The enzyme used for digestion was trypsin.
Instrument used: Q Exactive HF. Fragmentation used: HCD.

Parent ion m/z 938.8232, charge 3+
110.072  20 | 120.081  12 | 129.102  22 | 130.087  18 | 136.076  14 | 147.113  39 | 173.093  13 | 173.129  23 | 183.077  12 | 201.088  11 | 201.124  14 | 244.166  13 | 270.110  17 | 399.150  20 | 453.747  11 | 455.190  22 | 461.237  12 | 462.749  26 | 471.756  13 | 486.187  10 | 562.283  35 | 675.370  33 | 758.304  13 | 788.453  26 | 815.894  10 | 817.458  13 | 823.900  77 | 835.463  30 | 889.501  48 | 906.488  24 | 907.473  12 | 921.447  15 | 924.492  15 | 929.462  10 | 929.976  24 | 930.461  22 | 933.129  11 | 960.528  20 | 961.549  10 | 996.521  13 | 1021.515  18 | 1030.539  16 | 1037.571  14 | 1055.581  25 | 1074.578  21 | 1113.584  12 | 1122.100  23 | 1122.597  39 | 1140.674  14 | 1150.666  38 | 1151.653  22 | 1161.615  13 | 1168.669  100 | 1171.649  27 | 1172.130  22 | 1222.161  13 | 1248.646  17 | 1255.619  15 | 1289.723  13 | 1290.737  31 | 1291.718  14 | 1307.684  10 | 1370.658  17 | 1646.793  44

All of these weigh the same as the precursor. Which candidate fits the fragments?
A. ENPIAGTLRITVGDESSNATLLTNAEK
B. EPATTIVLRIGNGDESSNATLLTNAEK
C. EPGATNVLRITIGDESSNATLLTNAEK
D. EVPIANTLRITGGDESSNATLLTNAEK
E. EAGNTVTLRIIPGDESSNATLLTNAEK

The answer is E. Ion matches (b and y): 10 for A, 10 for B, 10 for C, 10 for D and 19 for E.

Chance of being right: 0.99
Peak annotations: {"129.10": "y1-H2O+", "130.09": "y1-NH3+", "147.11": "y1+", "173.09": "a2+", "173.13": "internal TV-CO", "183.08": "b2-H2O+", "201.09": "b2+", "201.12": "internal TV", "270.11": "internal PGD", "399.15": "internal PGDE", "455.19": "b5-H2O+", "461.24": "y4+", "462.75": "b9-H2O++", "471.76": "b9++", "486.19": "internal PGDES", "562.28": "y5+", "675.37": "y6+", "788.45": "y7+", "823.90": "y16++", "889.50": "y8+", "924.49": "b9-H2O+", "960.53": "y9+", "1037.57": "b10-H2O+", "1055.58": "b10+", "1074.58": "y10+", "1113.58": "y21-NH3++", "1122.10": "y21++", "1122.60": "y21++ isotope", "1140.67": "a11+", "1150.67": "b11-H2O+", "1151.65": "b11-NH3+", "1161.62": "y11+", "1168.67": "b11+", "1222.16": "y23++", "1248.65": "y12+", "1307.68": "y25++", "1646.79": "y16+"}